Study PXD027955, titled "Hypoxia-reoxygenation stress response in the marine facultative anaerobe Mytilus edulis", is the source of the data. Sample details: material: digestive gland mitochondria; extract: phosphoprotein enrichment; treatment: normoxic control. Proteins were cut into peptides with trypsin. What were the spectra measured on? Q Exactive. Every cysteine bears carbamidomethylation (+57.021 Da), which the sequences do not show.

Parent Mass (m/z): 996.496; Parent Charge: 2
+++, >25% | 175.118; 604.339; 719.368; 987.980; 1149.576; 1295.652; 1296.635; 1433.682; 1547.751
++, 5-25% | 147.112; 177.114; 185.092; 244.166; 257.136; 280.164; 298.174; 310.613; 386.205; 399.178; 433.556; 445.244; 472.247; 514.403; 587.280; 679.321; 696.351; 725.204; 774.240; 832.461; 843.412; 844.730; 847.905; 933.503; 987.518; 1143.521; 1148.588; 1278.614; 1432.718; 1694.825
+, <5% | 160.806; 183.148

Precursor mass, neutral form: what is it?
By the relation M = (m/z − 1.00728) × 2, M is 1990.977 Da.

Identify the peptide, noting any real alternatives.
SPIFNHFSETIN(+0.98)GASTLR (prob. 0.99)

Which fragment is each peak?
604.339: y6; 1149.576: y11; 1296.635: y12; 1433.682: y13; 719.368: y7; 987.980: p-NH3²⁺; 1547.751: y14; 175.118: y1; 1694.825: y15; 298.174: b3; 933.503: y9; 843.412: b7; 280.164: b3-H2O; 832.461: y8; 399.178: internal FNH; 185.092: b2; 1278.614: y12-H2O; 847.905: y15²⁺; 696.351: b6; 1143.521: b10-NH3; 679.321: b6-NH3; 445.244: b4

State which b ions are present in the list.
b2, b3, b4, b6 and b7.

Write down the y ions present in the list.
y1, y6, y7, y8, y9, y11, y12, y13, y14 and y15.

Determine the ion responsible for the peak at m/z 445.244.
It is b4 at m/z 445.244: the first 4 residues (SPIF), charge 1+.